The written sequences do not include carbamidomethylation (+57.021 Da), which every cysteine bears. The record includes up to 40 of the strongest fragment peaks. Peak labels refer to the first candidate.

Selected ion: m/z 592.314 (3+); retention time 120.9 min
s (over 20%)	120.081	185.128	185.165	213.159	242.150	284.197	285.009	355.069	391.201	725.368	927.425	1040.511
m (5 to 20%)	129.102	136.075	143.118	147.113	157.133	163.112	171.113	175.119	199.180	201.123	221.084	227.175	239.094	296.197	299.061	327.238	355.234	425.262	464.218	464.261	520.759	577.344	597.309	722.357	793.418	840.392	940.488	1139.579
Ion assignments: 147.113 y1+ +K | 391.201 y3+ +PM[+15.9949] | 722.357 y6+ +ALM[+15.9949] | 464.261 b4+ | 577.344 b5+ +I | 793.418 b7+ +TD | 940.488 b8+ +F | 129.102 y1-H2O+ | 120.081 imm(F)
Sequence: VHNLITDFLALM[+15.9949]PM[+15.9949]K 99%
Modified residues: oxidation on M12 and oxidation on M14
Monoisotopic mass: 1773.9157 Da
Backbone bonds with an ion: 7 of 14
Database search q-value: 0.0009
Protein match: Nuclear pore complex protein Nup205 (NUP205, Q92621)
Neutral mass: 1773.920 Da
Order taken from the database: V1-L4, T6-D7, A10-M12, P13-M14

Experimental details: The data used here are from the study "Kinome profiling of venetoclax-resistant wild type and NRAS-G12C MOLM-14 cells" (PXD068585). Origin (species): Homo sapiens. enzyme=trypsin. Recorded with HCD fragmentation (instrument: Q Exactive HF).